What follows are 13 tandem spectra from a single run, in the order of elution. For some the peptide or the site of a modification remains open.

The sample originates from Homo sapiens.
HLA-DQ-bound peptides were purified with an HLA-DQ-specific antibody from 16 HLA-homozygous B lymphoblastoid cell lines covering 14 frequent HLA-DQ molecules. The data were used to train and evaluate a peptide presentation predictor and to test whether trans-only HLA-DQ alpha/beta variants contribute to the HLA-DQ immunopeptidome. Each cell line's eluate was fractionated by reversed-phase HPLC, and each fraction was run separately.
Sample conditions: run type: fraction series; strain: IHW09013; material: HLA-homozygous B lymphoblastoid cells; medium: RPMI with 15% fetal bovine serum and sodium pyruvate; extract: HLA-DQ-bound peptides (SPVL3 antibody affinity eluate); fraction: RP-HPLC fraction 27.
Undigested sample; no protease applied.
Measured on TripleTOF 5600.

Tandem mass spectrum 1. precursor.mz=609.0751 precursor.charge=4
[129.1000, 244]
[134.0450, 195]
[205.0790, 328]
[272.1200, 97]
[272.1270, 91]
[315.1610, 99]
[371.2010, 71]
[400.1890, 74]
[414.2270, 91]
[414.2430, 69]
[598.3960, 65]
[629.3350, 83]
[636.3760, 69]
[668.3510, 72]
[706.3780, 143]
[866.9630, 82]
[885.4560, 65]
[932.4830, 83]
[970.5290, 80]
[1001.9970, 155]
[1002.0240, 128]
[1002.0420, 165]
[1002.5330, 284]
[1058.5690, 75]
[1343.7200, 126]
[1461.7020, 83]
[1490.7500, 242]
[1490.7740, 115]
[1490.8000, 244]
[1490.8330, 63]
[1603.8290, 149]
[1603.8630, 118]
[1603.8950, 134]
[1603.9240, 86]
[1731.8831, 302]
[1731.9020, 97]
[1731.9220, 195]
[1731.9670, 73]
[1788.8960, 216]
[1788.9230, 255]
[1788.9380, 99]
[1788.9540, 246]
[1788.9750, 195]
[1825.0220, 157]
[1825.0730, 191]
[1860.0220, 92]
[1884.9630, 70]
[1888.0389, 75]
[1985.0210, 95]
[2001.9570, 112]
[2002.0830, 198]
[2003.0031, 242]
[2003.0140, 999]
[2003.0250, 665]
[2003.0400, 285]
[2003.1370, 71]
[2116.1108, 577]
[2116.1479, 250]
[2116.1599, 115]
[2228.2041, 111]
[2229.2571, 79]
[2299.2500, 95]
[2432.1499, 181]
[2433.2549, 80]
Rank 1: AKDVKFGADARALM(ox)LQGVDLLAD (confidence 0.99)
Bonds covered: 13 of 22
Neutral mass: 2432.271 Da
Marked peaks: y19-NH3+ 2003.0250, b20+ 2116.1108, y2+ 205.0790, b19+ 2003.0400, b19++ isotope 1002.5330, y19-H2O+ 2002.0830, y1+ 134.0450, b16+ 1731.9220, b19++ 1002.0240, b13+ 1343.7200, b15+ 1603.8630, b14+ 1490.7740, b3+ 315.1610, b17+ 1788.9380, b19-H2O+ 1985.0210, a18+ 1860.0220, b4+ 414.2270, internal-GVD 272.1270, b9+ 932.4830, precursor+ 2433.2549, b18+ 1888.0389, b20++ 1058.5690, internal-QGVD 400.1890, b19+++ 668.3510

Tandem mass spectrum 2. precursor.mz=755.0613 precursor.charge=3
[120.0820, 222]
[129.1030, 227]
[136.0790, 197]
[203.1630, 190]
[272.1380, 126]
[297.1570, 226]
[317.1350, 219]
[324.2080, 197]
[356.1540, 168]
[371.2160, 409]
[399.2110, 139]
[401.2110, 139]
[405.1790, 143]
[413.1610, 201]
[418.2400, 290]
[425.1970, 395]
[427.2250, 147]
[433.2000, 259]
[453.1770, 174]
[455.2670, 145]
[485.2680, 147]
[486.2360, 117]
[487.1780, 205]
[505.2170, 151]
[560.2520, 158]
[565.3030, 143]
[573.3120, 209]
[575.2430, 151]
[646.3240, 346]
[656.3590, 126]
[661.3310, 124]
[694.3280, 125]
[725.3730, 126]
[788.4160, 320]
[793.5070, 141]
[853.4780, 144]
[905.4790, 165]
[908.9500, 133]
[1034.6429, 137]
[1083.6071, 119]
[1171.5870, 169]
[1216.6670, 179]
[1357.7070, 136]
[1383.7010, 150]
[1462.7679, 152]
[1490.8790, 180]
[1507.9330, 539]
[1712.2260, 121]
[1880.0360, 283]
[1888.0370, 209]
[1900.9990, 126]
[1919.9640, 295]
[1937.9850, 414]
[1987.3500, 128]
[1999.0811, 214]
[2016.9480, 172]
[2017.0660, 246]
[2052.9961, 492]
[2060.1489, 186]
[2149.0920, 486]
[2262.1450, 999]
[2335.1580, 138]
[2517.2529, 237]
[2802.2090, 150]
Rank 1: LPDQSFLWNVFQRVDKDR (confidence 0.90)
Bonds covered: 6 of 17
Neutral mass: 2262.162 Da
Marked peaks: y16+ 2052.9961, y15+ 1937.9850, y6+ 788.4160, y15-H2O+ 1919.9640, y3+ 418.2400, Imm-F 120.0820, y9-NH3++ 573.3120, y14++ 905.4790, y11+ 1462.7679, internal-PDQSF 575.2430, y13-NH3++ 853.4780, y3-NH3+ 401.2110, y2-H2O+ 272.1380

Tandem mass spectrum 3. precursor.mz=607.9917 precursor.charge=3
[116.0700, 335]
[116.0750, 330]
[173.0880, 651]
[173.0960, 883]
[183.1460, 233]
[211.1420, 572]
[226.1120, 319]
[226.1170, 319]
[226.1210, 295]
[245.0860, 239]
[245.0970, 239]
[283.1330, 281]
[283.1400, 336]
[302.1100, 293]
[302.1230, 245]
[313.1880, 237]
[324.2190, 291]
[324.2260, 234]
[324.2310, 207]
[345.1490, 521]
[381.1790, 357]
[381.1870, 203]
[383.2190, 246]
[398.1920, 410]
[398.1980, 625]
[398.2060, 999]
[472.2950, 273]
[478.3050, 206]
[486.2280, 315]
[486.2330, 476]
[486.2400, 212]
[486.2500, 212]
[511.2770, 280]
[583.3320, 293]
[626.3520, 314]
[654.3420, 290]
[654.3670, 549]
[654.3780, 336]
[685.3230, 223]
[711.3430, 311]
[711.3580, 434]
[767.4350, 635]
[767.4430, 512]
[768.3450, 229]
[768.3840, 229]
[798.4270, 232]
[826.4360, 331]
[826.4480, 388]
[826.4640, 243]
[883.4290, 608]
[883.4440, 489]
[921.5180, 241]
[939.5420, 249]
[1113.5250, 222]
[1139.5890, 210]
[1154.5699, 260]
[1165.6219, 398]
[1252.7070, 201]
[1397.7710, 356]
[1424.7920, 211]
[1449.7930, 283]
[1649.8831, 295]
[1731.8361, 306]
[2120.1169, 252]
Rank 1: ATPLLMQALPM(ox)GALPQGP (confidence 0.90)
Bonds covered: 8 of 17
Neutral mass: 1820.953 Da
Marked peaks: y4+ 398.2060, b2+ 173.0960, y9+ 883.4290, internal-PLLMQA 654.3670, b11-H2O+ 1165.6219, b8+ 826.4480, y4-NH3+ 381.1790, y3-H2O+ 283.1400, y1+ 116.0700, b16+ 1649.8831, internal-PLLMQ 583.3320, y5+ 511.2770, b9+ 939.5420, b4+ 383.2190, internal-PM(ox)G 302.1230, b9-H2O+ 921.5180, internal-QAL 313.1880, internal-PM(ox)GAL 486.2400, b14+ 1424.7920, internal-PLL 324.2310, b5-H2O+ 478.3050

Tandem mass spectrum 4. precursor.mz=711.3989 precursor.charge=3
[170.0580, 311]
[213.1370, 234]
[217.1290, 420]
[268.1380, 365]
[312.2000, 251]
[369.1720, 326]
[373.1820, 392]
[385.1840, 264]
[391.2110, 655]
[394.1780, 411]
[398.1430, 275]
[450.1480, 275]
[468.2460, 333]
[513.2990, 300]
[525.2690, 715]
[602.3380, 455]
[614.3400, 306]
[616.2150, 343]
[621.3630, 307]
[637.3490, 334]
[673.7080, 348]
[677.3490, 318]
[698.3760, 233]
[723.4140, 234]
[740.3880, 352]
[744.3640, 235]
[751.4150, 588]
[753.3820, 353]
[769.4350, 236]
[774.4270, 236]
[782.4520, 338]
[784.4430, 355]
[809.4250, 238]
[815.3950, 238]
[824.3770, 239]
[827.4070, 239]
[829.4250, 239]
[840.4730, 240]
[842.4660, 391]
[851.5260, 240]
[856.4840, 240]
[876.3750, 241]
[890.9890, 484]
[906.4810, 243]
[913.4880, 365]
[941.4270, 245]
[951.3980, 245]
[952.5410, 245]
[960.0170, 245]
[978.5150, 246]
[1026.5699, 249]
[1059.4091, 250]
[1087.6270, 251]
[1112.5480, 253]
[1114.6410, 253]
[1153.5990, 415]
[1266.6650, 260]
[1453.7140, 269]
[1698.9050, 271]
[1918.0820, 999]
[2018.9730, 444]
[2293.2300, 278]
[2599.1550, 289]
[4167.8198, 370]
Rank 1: unassigned
Neutral mass: 2131.175 Da

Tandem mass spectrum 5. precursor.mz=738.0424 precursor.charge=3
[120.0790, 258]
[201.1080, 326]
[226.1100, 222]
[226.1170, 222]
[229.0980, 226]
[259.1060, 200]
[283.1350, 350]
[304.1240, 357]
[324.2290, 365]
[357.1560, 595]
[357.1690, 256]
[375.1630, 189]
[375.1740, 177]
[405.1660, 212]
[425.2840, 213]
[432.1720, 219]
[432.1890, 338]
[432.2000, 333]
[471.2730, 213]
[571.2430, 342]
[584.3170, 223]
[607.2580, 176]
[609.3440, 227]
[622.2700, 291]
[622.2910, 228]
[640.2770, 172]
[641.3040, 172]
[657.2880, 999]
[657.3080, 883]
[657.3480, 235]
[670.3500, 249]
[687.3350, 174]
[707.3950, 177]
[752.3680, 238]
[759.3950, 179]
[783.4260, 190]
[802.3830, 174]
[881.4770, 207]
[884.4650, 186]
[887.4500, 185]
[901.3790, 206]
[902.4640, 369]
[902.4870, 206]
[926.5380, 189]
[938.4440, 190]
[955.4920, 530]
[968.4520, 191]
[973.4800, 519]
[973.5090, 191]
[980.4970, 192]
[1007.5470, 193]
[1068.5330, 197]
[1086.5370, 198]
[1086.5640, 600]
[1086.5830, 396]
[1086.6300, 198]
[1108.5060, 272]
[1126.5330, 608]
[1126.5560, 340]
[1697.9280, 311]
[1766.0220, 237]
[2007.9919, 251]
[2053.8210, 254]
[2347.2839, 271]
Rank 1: MATPLLM(ox)QALPMGALPQGPMQ (confidence 0.90)
Bonds covered: 7 of 20
Neutral mass: 2211.105 Da
Marked peaks: y6+ 657.3080, y11+ 1126.5330, b10+ 1086.5640, y3-H2O+ 357.1560, b9-H2O+ 955.4920, b9+ 973.4800, b8+ 902.4640, internal-PLL 324.2290, b3+ 304.1240, internal-PQG 283.1350, y4+ 432.1890, internal-PLLM(ox)QA 670.3500, b6-H2O+ 609.3440, b10-H2O+ 1068.5330, b8-H2O+ 884.4650, y3+ 375.1740, y6-NH3+ 640.2770

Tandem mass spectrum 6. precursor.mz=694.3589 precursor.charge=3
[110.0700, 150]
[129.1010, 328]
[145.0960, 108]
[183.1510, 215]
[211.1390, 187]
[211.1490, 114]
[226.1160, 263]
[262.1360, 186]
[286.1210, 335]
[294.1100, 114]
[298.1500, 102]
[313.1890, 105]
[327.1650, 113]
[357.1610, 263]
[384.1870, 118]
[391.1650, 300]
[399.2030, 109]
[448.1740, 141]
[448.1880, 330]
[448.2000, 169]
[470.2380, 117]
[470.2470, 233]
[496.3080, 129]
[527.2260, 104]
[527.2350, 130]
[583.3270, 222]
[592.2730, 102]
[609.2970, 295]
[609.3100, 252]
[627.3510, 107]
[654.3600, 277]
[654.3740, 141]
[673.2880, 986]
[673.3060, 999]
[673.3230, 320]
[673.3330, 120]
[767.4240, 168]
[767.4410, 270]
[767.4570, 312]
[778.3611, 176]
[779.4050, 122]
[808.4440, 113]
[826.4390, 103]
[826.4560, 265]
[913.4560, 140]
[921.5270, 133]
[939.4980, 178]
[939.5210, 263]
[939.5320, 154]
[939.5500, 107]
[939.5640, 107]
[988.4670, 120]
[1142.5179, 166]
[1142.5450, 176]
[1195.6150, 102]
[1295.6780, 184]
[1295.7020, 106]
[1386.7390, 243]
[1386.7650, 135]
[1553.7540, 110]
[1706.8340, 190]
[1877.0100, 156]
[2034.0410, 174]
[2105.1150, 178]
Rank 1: ATPLLMQALPMGALPQGPM(ox)Q (confidence 0.90)
Bonds covered: 9 of 19
Neutral mass: 2080.055 Da
Marked peaks: y6+ 673.3060, internal-PMG 286.1210, y4+ 448.1880, y3+ 391.1650, y6-CH4SO+ 609.2970, internal-PLLMQA 654.3600, b8+ 826.4560, internal-PMGA 357.1610, internal-PMGAL 470.2470, internal-PLLMQ 583.3270, b13+ 1295.6780, y11+ 1142.5450, b9+ 939.5320, b9-H2O+ 921.5270, b5+ 496.3080, y4-CH4SO+ 384.1870, y2+ 294.1100, y3-CH4SO+ 327.1650, b8-H2O+ 808.4440, internal-LPMG 399.2030, a2+ 145.0960, b6+ 627.3510, internal-QAL 313.1890, internal-PQGPM(ox) 527.2260

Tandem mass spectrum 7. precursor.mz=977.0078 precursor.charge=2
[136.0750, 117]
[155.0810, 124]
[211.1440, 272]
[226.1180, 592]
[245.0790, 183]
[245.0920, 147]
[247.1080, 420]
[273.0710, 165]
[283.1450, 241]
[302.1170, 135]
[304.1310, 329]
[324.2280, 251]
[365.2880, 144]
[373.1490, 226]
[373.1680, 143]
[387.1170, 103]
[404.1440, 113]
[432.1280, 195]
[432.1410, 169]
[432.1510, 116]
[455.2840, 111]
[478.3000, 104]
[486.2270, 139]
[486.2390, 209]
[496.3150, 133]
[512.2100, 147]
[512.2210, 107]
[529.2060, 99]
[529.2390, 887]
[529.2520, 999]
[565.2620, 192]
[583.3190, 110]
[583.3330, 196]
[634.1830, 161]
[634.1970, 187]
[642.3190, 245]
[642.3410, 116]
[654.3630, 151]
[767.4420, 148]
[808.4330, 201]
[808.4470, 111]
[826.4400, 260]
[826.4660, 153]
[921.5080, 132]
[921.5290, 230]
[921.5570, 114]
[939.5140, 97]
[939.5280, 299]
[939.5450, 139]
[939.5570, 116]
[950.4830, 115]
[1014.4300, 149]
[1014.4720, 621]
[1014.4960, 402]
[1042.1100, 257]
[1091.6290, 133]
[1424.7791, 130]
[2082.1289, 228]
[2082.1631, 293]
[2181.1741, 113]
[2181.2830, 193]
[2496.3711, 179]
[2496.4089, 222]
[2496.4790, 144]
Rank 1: ATPLLMQALPM(ox)GALPQGPM (confidence 0.90)
Bonds covered: 7 of 18
Neutral mass: 1952.001 Da
Marked peaks: y5+ 529.2390, y10+ 1014.4720, y2+ 247.1080, y3+ 304.1310, b9+ 939.5280, b8+ 826.4400, internal-PLL 324.2280, y6+ 642.3190, b9-H2O+ 921.5290, internal-PM(ox)GA 373.1490, internal-PM(ox)GAL 486.2390, b8-H2O+ 808.4330, internal-PLLMQA 654.3630, internal-PM(ox)G 302.1170, b5+ 496.3150, b14+ 1424.7791, b2-H2O+ 155.0810, y10-CH4SO+ 950.4830, internal-PLLMQ 583.3190, y5-NH3+ 512.2210, b5-H2O+ 478.3000

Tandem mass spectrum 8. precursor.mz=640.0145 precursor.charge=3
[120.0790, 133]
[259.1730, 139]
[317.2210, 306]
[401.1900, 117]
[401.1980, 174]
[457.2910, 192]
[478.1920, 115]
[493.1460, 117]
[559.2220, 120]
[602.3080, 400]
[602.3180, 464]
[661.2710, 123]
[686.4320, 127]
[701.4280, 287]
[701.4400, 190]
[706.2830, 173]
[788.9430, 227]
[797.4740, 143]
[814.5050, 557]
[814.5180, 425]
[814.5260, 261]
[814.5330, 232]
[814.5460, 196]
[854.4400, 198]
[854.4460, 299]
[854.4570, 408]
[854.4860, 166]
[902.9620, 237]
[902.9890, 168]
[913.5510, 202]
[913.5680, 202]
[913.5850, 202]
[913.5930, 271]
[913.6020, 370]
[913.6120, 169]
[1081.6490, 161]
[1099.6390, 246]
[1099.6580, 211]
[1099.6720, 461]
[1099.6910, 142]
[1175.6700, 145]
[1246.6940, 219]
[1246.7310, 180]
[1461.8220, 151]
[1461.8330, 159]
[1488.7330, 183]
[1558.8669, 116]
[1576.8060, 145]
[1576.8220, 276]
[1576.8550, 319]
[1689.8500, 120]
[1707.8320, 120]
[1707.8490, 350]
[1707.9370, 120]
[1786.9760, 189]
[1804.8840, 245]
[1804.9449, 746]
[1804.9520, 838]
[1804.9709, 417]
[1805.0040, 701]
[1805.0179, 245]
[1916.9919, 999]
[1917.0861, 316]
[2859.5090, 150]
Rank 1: LPMDTNFWVLLRDGIK (confidence 0.99)
Bonds covered: 10 of 15
Neutral mass: 1917.022 Da
Marked peaks: y15+ 1804.9449, y15+++ 602.3180, y7+ 814.5180, y14+ 1707.8490, y13+ 1576.8550, y3+ 317.2210, y14++ 854.4460, y6+ 701.4280, y15++ 902.9620, y13++ 788.9430, y9+ 1099.6580, y8+ 913.5850, y8++ 457.2910, y10+ 1246.7310, internal-PMDTNF 706.2830, y9-H2O+ 1081.6490, y12+ 1461.8220, y7-NH3+ 797.4740, Imm-F 120.0790, internal-PMDTN 559.2220, y14-H2O+ 1689.8500, y13-H2O+ 1558.8669, internal-DTNF 478.1920

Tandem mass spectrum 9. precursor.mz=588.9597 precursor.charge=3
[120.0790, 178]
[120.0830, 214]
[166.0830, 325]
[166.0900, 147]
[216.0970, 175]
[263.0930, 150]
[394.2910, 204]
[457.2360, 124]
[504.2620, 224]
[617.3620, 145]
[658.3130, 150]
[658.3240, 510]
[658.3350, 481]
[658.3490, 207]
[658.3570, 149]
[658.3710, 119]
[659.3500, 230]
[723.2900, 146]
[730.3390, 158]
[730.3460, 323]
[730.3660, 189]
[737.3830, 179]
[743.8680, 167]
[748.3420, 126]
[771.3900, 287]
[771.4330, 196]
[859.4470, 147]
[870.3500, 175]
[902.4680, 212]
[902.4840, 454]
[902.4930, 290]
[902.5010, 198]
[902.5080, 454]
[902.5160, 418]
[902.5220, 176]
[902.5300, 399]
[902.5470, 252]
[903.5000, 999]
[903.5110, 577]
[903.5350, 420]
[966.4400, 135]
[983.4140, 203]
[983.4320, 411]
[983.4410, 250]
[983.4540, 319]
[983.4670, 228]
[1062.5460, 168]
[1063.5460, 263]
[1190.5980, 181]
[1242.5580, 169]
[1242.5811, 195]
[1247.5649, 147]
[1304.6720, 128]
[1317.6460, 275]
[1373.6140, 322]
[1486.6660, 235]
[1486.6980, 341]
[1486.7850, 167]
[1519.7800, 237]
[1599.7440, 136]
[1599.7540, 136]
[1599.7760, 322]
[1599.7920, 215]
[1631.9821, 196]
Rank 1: DMPHNQFIKMMIIF (confidence 0.99)
Bonds covered: 7 of 13
Neutral mass: 1763.857 Da
Marked peaks: b12+ 1486.6980, y1+ 166.0830, b11+ 1373.6140, b8+ 983.4410, b13+ 1599.7920, b10+ 1242.5811, Imm-F 120.0790, b7+ 870.3500, b12++ 743.8680, b6+ 723.2900

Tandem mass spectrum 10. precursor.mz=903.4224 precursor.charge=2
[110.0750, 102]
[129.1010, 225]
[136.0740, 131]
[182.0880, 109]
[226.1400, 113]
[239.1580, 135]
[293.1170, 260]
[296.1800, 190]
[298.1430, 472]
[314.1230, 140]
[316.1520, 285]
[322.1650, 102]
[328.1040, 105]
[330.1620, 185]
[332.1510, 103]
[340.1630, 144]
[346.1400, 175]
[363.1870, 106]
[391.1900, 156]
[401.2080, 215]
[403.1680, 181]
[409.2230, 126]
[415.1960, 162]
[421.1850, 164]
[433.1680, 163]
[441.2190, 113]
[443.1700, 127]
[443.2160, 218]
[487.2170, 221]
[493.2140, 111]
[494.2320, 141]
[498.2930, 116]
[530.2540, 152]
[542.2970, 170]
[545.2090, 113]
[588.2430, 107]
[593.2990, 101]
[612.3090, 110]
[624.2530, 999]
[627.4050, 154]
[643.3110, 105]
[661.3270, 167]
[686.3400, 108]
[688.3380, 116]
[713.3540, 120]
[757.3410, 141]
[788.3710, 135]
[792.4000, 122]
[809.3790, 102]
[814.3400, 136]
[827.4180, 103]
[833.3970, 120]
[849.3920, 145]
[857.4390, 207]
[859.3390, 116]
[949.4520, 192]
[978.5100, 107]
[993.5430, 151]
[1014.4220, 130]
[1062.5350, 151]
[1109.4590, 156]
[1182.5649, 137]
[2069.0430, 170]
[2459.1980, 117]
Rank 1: VSEIISYWGFPSEEY (confidence 0.90)
Bonds covered: 6 of 14
Neutral mass: 1804.830 Da
Marked peaks: y5+ 624.2530, b3-H2O+ 298.1430, b3+ 316.1520, y2-H2O+ 293.1170, internal-SEI 330.1620, b5+ 542.2970, b10+ 1182.5649, Imm-Y 136.0740, y8+ 1014.4220, b7+ 792.4000, y1+ 182.0880, b8+ 978.5100

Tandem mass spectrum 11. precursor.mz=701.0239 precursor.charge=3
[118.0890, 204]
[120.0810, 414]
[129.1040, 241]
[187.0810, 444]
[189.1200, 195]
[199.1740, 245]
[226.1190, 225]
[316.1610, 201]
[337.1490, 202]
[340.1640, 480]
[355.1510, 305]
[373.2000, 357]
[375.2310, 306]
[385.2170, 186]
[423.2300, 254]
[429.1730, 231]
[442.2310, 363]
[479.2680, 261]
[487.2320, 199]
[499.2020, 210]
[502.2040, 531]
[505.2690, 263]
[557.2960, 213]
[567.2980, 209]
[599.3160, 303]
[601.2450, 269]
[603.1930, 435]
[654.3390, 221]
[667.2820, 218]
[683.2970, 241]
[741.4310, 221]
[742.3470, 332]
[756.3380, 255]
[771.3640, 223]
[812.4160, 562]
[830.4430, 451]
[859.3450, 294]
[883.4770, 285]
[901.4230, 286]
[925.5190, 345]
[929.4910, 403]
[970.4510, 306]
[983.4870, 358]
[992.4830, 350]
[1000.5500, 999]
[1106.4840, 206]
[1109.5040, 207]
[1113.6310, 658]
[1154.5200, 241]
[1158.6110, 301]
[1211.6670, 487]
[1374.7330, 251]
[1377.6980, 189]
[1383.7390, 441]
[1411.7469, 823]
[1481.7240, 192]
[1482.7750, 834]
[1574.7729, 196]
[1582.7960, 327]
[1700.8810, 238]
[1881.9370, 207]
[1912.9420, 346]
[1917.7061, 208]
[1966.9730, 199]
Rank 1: GEDVTPQNFLAVLRGDAEAV (confidence 0.90)
Bonds covered: 9 of 19
Neutral mass: 2100.050 Da
Marked peaks: y10+ 1000.5500, y11+ 1113.6310, y8-H2O+ 812.4160, b5+ 502.2040, internal-PQN 340.1640, y8+ 830.4430, Imm-F 120.0810, y9+ 929.4910, internal-LRGD 442.2310, y10-NH3+ 983.4870, b19++ 992.4830, b18+ 1912.9420, y15-NH3+ 1582.7960, b9-H2O+ 970.4510, b17-H2O++ 883.4770, y13+ 1374.7330, b11-H2O+ 1154.5200, y16+ 1700.8810, y11++ 557.2960, y1+ 118.0890, b19-NH3+ 1966.9730, internal-PQNF 487.2320, y2+ 189.1200

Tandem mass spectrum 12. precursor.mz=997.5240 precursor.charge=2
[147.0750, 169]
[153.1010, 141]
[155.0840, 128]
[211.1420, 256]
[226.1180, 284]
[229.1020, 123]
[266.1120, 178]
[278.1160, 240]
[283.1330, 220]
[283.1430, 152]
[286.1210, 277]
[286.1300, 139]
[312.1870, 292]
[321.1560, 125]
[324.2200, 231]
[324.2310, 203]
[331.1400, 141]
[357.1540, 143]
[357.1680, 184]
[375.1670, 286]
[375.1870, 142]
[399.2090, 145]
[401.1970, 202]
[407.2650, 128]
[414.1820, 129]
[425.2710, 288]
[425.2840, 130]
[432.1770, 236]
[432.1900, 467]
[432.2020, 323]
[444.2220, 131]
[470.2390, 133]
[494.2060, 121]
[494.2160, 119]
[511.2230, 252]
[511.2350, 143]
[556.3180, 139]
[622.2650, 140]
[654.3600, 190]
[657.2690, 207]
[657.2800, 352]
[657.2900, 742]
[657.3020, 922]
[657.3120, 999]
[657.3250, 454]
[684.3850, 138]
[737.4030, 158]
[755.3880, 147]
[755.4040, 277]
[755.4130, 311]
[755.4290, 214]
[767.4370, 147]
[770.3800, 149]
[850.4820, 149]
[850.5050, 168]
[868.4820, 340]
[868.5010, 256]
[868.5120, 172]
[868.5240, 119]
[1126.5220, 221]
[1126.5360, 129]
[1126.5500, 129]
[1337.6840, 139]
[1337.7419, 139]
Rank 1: TPLLMQALPMGALPQGPMQ (confidence 0.99)
Bonds covered: 12 of 18
Neutral mass: 1993.033 Da
Marked peaks: y6+ 657.3020, y4+ 432.1900, b7+ 755.4130, b3+ 312.1870, b4+ 425.2710, y3+ 375.1670, internal-PMG 286.1210, b8+ 868.5010, y2+ 278.1160, internal-PLL 324.2310, internal-PLLMQA 654.3600, y1+ 147.0750, b7-H2O+ 737.4030, internal-PQG 283.1430, b8-H2O+ 850.4820, y7+ 770.3800, internal-LPMG 399.2090, y3-H2O+ 357.1540, internal-PQGPM 511.2350, internal-MQA 331.1400, b5+ 556.3180, b13+ 1337.7419, b6+ 684.3850, internal-PMGAL 470.2390, internal-LMQA 444.2220, y4-H2O+ 414.1820, y11+ 1126.5360, b4-H2O+ 407.2650

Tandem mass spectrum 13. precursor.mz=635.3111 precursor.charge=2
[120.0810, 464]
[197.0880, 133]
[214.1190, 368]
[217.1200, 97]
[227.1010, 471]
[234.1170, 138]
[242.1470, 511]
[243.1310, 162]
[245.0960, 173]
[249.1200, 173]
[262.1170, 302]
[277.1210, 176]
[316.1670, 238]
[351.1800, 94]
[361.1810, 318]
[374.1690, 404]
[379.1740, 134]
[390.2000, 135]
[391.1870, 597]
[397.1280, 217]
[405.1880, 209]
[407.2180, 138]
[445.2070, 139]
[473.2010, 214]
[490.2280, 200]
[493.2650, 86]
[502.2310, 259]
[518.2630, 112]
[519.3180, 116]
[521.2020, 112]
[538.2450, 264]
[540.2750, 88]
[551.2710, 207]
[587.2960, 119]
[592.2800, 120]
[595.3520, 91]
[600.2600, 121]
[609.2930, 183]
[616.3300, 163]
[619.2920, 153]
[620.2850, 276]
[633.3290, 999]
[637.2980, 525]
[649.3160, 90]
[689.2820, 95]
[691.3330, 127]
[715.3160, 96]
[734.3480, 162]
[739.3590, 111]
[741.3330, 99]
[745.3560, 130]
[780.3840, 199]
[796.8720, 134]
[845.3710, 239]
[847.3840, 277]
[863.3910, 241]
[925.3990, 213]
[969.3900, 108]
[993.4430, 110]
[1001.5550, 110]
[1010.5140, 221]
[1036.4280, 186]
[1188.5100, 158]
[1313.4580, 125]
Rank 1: VNFEFPEFQL (confidence 0.95)
Bonds covered: 6 of 9
Neutral mass: 1268.608 Da
Marked peaks: y5+ 633.3290, b5+ 637.2980, y2-H2O+ 242.1470, Imm-F 120.0810, internal-EFP 374.1690, b2+ 214.1190, b3+ 361.1810, b5-NH3+ 620.2850, internal-PEFQ 502.2310, b7+ 863.3910, b7-H2O+ 845.3710, b4-NH3+ 473.2010, b4+ 490.2280, y6+ 780.3840, a5+ 609.2930, y2-NH3+ 243.1310, b6+ 734.3480, b5-H2O+ 619.2920, y3+ 407.2180, y3-NH3+ 390.2000, b2-NH3+ 197.0880, y4-H2O+ 518.2630, b8-NH3+ 993.4430